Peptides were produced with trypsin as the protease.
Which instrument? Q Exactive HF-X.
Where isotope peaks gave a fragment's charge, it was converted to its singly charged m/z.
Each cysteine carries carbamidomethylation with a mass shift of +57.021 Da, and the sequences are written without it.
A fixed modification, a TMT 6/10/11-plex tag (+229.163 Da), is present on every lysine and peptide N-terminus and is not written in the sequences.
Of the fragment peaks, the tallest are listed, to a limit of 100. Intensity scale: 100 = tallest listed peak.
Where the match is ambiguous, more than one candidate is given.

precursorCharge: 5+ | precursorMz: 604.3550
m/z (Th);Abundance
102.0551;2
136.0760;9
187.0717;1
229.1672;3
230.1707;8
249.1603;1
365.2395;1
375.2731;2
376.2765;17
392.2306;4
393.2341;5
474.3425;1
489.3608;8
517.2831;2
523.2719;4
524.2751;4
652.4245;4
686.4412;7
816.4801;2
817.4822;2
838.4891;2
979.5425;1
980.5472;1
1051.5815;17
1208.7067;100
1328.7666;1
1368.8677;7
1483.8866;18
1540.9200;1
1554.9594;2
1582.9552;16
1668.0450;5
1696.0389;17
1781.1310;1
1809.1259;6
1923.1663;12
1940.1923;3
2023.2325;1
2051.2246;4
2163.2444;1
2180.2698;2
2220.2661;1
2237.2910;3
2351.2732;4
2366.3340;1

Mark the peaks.
Imm-E	102.0551
Imm-Y	136.0760
AD internal	187.0717
intact tag	230.1707
y1	376.2765
y2	489.3608
b3	517.2831
y3	652.4245
y5	838.4891
b6	1368.8677
b7	1483.8866
a8	1554.9594
b8	1582.9552
a9	1668.0450
b9	1696.0389
a10	1781.1310
b10	1809.1259
b11	1923.1663
a12	2023.2325
b12	2051.2246
b13-NH3	2163.2444
b13	2180.2698
b14-NH3	2220.2661
b14	2237.2910
b15	2366.3340

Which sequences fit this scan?
1. TADKHKDVIINQEGEYIK: 99%

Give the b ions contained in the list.
b3, b6, b7, b8, b9, b10, b11, b12, b13, b14 and b15.

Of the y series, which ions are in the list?
y1, y2, y3 and y5.

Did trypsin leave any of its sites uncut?
2 missed: after K4 and K6.